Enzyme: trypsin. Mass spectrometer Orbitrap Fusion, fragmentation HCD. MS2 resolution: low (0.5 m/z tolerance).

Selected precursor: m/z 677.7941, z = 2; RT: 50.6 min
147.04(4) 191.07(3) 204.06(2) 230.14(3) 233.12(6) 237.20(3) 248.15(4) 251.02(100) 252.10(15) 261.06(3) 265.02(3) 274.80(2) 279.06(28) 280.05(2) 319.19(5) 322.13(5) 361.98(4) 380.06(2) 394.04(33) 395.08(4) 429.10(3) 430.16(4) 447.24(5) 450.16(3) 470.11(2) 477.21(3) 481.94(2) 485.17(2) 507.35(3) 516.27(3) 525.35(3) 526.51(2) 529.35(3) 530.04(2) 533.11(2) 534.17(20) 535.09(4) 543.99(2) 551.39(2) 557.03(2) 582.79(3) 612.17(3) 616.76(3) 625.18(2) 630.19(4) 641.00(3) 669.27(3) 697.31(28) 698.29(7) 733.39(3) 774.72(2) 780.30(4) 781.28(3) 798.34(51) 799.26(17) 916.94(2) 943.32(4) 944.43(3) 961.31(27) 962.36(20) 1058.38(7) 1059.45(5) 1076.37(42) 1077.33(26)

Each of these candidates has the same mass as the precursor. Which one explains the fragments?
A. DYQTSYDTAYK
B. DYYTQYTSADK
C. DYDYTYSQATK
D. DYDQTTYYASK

C: DYDYTYSQATK.

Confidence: 99%
Marked peaks:
* 147.04 = y1
* 230.14 = y2-18
* 248.15 = y2
* 251.02 = a2
* 261.06 = b2-18
* 279.06 = b2
* 319.19 = y3
* 394.04 = b3
* 395.08 = b3 iso1
* 430.16 = y4-17
* 447.24 = y4
* 516.27 = y5-18
* 534.17 = y5
* 535.09 = y5 iso1
* 630.19 = a5
* 697.31 = y6
* 698.29 = y6 iso1
* 780.30 = y7-18
* 798.34 = y7
* 799.26 = y7 iso1
* 943.32 = y8-18
* 961.31 = y8
* 962.36 = y8 iso1
* 1058.38 = y9-18
* 1076.37 = y9
* 1077.33 = y9 iso1